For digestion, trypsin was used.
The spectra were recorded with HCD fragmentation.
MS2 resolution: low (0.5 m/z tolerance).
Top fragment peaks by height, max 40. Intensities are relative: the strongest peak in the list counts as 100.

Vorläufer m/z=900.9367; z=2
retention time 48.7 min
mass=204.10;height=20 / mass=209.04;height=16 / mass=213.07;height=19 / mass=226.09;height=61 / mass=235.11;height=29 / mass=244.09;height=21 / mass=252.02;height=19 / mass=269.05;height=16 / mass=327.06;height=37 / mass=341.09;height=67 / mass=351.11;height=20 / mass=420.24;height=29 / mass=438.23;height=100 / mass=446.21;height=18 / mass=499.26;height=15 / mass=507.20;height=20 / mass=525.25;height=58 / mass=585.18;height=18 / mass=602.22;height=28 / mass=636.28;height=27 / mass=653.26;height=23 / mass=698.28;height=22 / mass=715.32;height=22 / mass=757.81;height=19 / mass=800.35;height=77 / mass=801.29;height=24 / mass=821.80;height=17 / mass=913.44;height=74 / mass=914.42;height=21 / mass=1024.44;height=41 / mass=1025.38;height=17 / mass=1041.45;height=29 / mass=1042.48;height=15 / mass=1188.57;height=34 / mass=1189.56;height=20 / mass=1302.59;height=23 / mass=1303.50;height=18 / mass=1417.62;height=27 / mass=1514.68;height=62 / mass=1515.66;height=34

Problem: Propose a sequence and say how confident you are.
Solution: [Carbamyl]-DKPDNFQLFQSPHGK (prob. 85%)

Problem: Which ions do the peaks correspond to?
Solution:
| m/z | ion |
|---|---|
| 204.10 | y2 |
| 341.09 | y3 |
| 438.23 | y4 |
| 525.25 | y5 |
| 653.26 | y6 |
| 800.35 | y7 |
| 913.44 | y8 |
| 1041.45 | y9 |
| 1188.57 | y10 |
| 1302.59 | y11 |
| 1417.62 | y12 |
| 1514.68 | y13 |
| 757.81 | y13(2+) |
| 821.80 | y14(2+) |
| 499.26 | b4 |
| 420.24 | y4-H2O |
| 507.20 | y5-H2O |
| 636.28 | y6-NH3 |
| 1024.44 | y9-NH3 |
| 269.05 | b2-H2O |
| 585.18 | a5 |
| 801.29 | y7 iso1 |
| 914.42 | y8 iso1 |
| 1025.38 | y9-NH3 iso1 |
| 1042.48 | y9 iso1 |
| 1189.56 | y10 iso1 |
| 1303.50 | y11 iso1 |
| 1515.66 | y13 iso1 |

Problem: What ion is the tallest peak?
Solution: You are looking at y4 at m/z 438.23, which corresponds to the last 4 residues (PHGK), charge 1+.